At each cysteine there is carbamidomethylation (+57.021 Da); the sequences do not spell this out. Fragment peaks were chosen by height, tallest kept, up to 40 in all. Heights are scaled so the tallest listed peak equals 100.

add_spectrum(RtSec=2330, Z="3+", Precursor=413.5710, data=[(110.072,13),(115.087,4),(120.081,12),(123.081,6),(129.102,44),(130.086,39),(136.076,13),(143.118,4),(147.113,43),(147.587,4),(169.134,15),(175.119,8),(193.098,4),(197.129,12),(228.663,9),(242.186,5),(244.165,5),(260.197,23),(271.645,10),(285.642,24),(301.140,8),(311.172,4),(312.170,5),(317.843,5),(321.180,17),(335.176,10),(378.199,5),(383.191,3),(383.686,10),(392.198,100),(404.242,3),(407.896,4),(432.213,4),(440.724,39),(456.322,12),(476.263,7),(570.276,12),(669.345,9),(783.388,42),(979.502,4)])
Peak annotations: 147.113: y1; 260.197: y2; 456.322: y4; 228.663: y4²⁺; 147.587: b2²⁺; 570.276: b4; 285.642: b4²⁺; 669.345: b5; 335.176: b5²⁺; 783.388: b6; 392.198: b6²⁺; 440.724: b7²⁺; 979.502: b8; 129.102: y1-H2O; 130.086: y1-NH3; 242.186: y2-H2O; 383.191: b6-H2O²⁺; 383.686: b6-NH3²⁺; 432.213: b7-NH3²⁺; 407.896: parent-NH3³⁺; 169.134: int PV-CO; 197.129: int PV; 311.172: int VNP; 110.072: immonium H; 120.081: immonium F
First choice: HRFEVNPVLK
Est. probability: 0.99
Modifications: none | Formula: C57H91N17O14 | Calculated monoisotopic mass: 1237.6931 Da | Matched intensity: 83% | Bonds covered: 7 of 9 | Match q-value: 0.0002 | Measured neutral mass: 1237.691 Da | Stretches of unproven order: H1-R2, F3-E4

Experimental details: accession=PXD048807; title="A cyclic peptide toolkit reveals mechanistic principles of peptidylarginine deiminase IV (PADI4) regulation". Sample origin: Mus musculus. Recorded for this sample: strain: E14 mouse embryonic stem cells; material: cell lysate; genotype: stable expression of human PADI4; extract: cyclic peptide pull-down. The sample was digested using trypsin. Measured on Q Exactive (HCD).